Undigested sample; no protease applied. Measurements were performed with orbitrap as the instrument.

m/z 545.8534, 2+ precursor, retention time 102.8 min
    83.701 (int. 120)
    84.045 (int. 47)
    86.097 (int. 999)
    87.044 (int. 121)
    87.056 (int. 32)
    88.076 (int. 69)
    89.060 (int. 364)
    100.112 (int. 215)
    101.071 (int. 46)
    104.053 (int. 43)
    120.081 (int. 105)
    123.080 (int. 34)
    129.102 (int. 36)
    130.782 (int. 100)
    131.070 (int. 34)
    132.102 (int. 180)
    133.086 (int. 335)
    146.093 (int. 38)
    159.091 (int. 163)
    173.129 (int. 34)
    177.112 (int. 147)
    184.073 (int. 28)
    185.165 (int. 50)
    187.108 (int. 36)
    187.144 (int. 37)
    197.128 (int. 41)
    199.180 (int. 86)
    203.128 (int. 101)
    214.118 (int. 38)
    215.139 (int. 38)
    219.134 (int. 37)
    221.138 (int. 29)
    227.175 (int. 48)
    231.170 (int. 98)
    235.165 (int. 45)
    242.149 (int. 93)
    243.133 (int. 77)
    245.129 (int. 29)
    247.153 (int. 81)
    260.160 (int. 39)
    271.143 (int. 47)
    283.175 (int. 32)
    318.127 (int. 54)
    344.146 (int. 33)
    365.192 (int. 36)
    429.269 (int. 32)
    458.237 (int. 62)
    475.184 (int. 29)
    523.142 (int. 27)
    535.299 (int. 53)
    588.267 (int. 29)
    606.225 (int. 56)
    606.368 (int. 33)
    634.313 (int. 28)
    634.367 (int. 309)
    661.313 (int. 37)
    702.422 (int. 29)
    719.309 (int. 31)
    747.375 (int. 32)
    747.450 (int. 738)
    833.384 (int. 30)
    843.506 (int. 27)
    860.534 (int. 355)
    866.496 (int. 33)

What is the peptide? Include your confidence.
NHLGLVLLVL
Estimated probability: 0.98

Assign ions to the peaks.
86.097	immonium L/I
87.056	a1
132.102	y1
199.180	int LL-CO
227.175	int LL
231.170	y2
365.192	b3
535.299	b5
606.368	a6
634.367	b6
747.450	b7
843.506	b8-NH3
860.534	b8

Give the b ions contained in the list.
b3, b5, b6, b7 and b8.

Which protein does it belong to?
Translocating chain-associated membrane protein 1 (TRAM1, Q15629), residues 216 to 225.

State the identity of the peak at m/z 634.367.
It is b6 at m/z 634.367: the first 6 residues (NHLGLV), charge 1+.